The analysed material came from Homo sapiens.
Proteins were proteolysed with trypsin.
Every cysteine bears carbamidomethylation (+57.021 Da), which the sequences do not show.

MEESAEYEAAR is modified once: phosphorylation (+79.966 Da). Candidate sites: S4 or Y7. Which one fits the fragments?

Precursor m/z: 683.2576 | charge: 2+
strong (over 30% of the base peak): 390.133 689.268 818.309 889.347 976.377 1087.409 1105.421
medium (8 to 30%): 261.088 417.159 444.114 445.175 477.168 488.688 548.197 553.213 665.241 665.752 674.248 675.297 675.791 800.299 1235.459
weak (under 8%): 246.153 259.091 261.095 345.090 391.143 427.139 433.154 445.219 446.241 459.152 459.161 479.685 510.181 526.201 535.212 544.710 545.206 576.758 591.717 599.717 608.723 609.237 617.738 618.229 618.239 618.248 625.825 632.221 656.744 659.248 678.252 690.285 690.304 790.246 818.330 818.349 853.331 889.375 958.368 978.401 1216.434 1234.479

The site that agrees with y5 at 689.268, y6 at 818.309 and y7 at 889.347 is Y7 and not S4. Y7 is the modified position, so the peptide reads MEESAEY(+79.97)EAAR.

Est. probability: 0.99
Labelled peaks: y2 at 246.15, y4 at 446.24, y5 at 689.27, y6 at 818.31, y7 at 889.35, y7++ at 445.18, y8 at 976.38, y8++ at 488.69, y9 at 1105.42, y9++ at 553.21, y10 at 1234.48, y10++ at 617.74, b2 at 261.09, b3 at 390.13, b4 at 477.17, b5 at 548.20, y6-H2O at 800.30, y8-H2O at 958.37, y8-H2O++ at 479.69, y9-H2O at 1087.41, y9-NH3++ at 544.71, y10-H2O at 1216.43, y10-H2O++ at 608.72, b4-H2O at 459.15, prec-H2O++ at 674.25, internal-EE at 259.09, internal-EESA at 417.16, internal-AEY(+79.97) at 444.11, y10++ M+1 at 618.24